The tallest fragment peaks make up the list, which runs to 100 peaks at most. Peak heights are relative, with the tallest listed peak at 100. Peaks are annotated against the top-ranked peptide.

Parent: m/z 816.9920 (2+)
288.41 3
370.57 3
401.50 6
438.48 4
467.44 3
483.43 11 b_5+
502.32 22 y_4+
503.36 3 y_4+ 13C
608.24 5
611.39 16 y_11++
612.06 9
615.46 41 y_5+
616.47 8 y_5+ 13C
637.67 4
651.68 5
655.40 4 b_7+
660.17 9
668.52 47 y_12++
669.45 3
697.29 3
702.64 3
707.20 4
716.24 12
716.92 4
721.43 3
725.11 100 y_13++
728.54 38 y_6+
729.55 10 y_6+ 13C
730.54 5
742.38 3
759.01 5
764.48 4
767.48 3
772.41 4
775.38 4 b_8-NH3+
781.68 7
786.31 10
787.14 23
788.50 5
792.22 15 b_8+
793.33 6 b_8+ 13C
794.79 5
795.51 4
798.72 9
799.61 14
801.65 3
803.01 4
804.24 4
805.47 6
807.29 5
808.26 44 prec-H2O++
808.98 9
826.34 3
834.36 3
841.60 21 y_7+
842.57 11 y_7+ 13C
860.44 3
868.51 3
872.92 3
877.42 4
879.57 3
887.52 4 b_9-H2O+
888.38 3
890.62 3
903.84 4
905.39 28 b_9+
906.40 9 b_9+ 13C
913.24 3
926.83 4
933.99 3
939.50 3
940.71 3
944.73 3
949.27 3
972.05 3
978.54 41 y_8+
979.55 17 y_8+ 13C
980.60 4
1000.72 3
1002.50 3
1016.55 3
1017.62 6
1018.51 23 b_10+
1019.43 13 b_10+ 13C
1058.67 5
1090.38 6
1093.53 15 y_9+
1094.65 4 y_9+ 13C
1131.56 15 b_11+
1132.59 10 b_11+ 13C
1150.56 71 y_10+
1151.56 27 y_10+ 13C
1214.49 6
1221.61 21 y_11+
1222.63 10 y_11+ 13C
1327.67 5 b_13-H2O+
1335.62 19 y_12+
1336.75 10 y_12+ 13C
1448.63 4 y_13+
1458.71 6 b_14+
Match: AIINAGDHLILTILR
Probability correct: 99%
Modifications: none
Chemical formula: C74H129N21O20
Calculated monoisotopic mass: 1631.9723 Da
Species: Bemisia tabaci

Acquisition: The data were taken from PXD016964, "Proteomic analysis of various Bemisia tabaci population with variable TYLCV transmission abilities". The sample originates from Bemisia tabaci. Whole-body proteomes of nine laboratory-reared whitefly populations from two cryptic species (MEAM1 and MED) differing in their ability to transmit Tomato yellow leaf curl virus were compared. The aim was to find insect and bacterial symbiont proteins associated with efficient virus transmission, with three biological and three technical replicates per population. Sample details: material: whole adult insects; medium: cotton seedlings. Protease used: trypsin. Recorded on LTQ Orbitrap Velos. Fragment m/z values are accurate only to about 0.5.